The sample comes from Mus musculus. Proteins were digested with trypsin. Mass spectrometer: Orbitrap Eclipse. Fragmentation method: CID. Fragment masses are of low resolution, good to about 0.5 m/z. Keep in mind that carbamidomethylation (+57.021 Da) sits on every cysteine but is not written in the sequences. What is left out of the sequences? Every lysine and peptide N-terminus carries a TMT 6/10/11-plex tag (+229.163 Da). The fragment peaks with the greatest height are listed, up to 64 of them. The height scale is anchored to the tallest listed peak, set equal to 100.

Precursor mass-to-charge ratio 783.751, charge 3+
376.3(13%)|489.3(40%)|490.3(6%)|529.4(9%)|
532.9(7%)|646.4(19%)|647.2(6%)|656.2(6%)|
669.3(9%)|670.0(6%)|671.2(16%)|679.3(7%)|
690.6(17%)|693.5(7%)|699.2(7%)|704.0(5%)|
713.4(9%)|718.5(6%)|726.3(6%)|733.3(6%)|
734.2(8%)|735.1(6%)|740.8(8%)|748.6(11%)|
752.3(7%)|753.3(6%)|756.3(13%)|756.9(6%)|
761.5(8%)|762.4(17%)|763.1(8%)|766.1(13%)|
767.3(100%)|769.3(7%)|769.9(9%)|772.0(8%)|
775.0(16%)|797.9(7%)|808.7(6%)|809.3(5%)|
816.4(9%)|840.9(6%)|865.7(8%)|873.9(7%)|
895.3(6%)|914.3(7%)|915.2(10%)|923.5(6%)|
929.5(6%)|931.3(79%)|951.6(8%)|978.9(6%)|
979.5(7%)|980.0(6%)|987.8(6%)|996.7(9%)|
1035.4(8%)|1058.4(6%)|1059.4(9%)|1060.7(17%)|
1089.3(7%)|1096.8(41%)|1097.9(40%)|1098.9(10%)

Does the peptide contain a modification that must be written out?
No modifications to list.

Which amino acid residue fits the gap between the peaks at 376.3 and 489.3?
Observed 113.0, residue mass 113.1, matched to leucine or isoleucine (L/I).

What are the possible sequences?
YEFFLEATRTEEDLK, probability 0.99

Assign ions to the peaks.
y1: 376.3
y2: 489.3
y2 isotope: 490.3
y9++: 646.4
b3: 669.3
y11++: 767.3
b4: 816.4
y12++: 840.9
b5: 929.5
b13++: 931.3
b6: 1058.4

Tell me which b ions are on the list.
b3, b4, b5, b6 and b13.

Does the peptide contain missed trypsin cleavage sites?
1, namely after R9.